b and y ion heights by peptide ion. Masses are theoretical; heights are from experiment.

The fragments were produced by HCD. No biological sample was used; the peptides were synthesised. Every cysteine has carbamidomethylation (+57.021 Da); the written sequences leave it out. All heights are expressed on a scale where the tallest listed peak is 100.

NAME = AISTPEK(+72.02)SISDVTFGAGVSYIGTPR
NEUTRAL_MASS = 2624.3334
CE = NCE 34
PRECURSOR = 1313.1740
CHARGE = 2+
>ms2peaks
• 1826.928 [47%] <y18>
• 1739.896 [45%] <y17>
• 1626.812 [99%] <y16>
• 1539.780 [39%] <y15>
• 1424.753 [36%] <y14>
• 1325.685 [100%] <y13>
• 1224.637 [66%] <y12>
• 1086.568 [15%] <b10>
• 1078.547 [33%] <y20^2>
• 1077.569 [79%] <y11>
• 1020.547 [25%] <y10>
• 949.510 [54%] <y9>
• 793.420 [47%] <y7>
• 706.388 [12%] <y6>
• 543.325 [22%] <y5>
• 430.241 [56%] <y4>
• 272.172 [32%] <y2>
• 185.128 [21%] <b2>
• 175.119 [28%] <y1>

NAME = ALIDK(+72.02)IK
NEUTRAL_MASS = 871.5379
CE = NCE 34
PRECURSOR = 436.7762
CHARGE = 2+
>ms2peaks
• 801.508 [7%] <y6>
• 688.424 [100%] <y5>
• 575.340 [83%] <y4>
• 460.313 [40%] <y3>
• 344.716 [2%] <y5^2>
• 260.197 [22%] <y2>
• 185.128 [33%] <b2>
• 147.113 [10%] <y1>

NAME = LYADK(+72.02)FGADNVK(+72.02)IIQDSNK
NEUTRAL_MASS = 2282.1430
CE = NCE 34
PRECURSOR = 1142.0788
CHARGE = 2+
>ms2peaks
• 1620.823 [34%] <y14>
• 1473.754 [49%] <y13>
• 1416.733 [24%] <y12>
• 1230.669 [26%] <y10>
• 1017.557 [44%] <y8>
• 968.489 [28%] <b16^2>
• 968.487 [28%] <y16^2>
• 817.441 [60%] <y7>
• 704.357 [100%] <y6>
• 591.273 [38%] <y5>
• 463.219 [63%] <b4>
• 463.215 [63%] <y4>
• 348.192 [44%] <b3>
• 348.188 [44%] <y3>
• 277.155 [61%] <b2>
• 261.156 [30%] <y2>
• 147.113 [82%] <y1>

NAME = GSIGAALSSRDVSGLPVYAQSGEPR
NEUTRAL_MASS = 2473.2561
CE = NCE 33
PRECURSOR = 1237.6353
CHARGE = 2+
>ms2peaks
• 1817.914 [24%] <y17>
• 657.357 [54%] <b8>
• 458.236 [19%] <y4>
• 457.241 [100%] <b6>
• 315.166 [44%] <b4>
• 272.172 [23%] <y2>
• 258.145 [8%] <b3>
• 175.119 [31%] <y1>

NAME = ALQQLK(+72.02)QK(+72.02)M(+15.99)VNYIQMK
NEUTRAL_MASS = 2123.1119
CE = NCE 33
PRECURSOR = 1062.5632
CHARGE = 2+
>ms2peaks
• 1570.797 [65%] <y11>
• 1370.681 [46%] <y10>
• 1242.622 [45%] <y9>
• 1229.656 [33%] <b9>
• 1042.506 [40%] <y8>
• 895.471 [54%] <y7>
• 882.504 [26%] <b7>
• 796.402 [95%] <y6>
• 682.359 [67%] <y5>
• 554.330 [29%] <b5>
• 519.296 [69%] <y4>
• 441.246 [64%] <b4>
• 406.212 [97%] <y3>
• 313.187 [100%] <b3>
• 278.153 [30%] <y2>
• 185.128 [67%] <b2>
• 147.113 [42%] <y1>

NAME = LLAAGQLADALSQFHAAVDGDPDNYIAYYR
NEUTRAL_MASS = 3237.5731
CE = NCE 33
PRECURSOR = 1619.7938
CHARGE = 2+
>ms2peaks
• 1702.771 [7%] <y15>
• 1631.734 [10%] <y14>
• 1607.854 [5%] <b16>
• 1536.817 [7%] <b15>
• 1461.628 [8%] <y12>
• 1346.601 [17%] <y11>
• 1174.553 [100%] <y9>
• 962.473 [40%] <y7>
• 685.367 [7%] <y5>
• 572.283 [13%] <y4>
• 554.330 [11%] <b6>
• 501.246 [5%] <y3>
• 426.271 [4%] <b5>
• 369.250 [5%] <b4>
• 298.213 [9%] <b3>
• 227.175 [9%] <b2>
• 175.119 [14%] <y1>